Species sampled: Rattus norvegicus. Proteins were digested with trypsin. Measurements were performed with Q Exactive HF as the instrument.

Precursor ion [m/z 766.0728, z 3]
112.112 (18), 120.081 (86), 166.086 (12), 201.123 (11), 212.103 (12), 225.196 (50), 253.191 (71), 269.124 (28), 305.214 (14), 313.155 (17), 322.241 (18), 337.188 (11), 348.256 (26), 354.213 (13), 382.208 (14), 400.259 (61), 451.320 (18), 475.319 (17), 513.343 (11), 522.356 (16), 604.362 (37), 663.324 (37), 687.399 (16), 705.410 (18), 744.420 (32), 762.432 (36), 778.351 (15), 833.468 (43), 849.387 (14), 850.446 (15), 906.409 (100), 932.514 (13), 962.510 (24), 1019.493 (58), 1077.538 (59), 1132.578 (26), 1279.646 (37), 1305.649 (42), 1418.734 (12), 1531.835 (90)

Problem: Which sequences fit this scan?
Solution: [TMTpro]-GIETGAEDIDILPNGLAFF (confidence 0.99)

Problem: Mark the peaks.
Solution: 166.09 y(1) +F | 313.16 y(2) +F | 475.32 b(2) +[TMTpro]-GI | 604.36 b(3) +E | 705.41 b(4) +T | 762.43 b(5) +G | 833.47 b(6) +A | 962.51 b(7) +E | 1077.54 b(8) +D | 1305.65 b(10) +ID | 1418.73 b(11) +I | 687.40 b(4)-18 | 744.42 b(5)-18 | 212.10 PN internal | 269.12 PNG internal | 382.21 LPNG internal | 120.08 imm F | 305.21 intact tag

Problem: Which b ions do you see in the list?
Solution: b2, b3, b4, b5, b6, b7, b8, b10 and b11.